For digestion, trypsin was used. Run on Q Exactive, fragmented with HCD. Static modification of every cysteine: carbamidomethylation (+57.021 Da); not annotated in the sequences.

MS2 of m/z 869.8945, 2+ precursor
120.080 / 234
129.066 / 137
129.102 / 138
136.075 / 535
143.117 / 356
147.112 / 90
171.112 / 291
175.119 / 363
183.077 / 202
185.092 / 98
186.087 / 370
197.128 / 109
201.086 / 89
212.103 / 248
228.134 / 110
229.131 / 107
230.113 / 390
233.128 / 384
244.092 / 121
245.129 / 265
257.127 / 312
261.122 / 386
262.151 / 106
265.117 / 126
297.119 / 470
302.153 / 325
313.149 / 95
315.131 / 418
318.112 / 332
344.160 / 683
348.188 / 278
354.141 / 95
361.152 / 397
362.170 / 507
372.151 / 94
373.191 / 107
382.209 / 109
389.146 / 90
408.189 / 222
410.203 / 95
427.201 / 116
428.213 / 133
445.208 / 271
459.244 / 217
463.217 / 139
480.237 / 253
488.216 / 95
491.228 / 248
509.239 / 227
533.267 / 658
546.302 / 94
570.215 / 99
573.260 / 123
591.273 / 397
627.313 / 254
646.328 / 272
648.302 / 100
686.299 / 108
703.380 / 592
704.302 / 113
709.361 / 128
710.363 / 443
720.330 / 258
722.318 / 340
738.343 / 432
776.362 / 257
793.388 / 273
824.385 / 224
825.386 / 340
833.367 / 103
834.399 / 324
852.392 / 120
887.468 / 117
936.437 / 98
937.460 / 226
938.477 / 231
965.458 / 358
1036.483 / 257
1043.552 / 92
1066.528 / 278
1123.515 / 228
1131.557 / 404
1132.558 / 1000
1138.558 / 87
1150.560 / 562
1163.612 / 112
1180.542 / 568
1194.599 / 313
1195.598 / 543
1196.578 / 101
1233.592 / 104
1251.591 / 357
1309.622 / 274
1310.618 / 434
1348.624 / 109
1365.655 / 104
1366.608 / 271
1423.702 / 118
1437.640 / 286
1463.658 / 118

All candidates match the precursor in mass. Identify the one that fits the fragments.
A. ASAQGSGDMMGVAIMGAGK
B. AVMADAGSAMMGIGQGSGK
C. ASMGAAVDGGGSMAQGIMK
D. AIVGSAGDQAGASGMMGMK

Candidate B. Matched b and y ions stand at 4 for A, 16 for B, 2 for C and 1 for D.

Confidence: highly likely, 90%
Identified fragments:
ion	m/z
y1	147.112
y4	348.188
y6	533.267
y8	703.380
y9	834.399
y10	965.458
y11	1036.483
y12	1123.515
y13	1180.542
y14	1251.591
y15	1366.608
y16	1437.640
b2	171.112
b3	302.153
b4	373.191
b5	488.216
y1-18	129.102
y18-18(2+)	825.386
a2	143.117
int. GIG	228.134
int. DAG	244.092
int. ADAG	315.131
int. MAD	318.112
int. MADA	389.146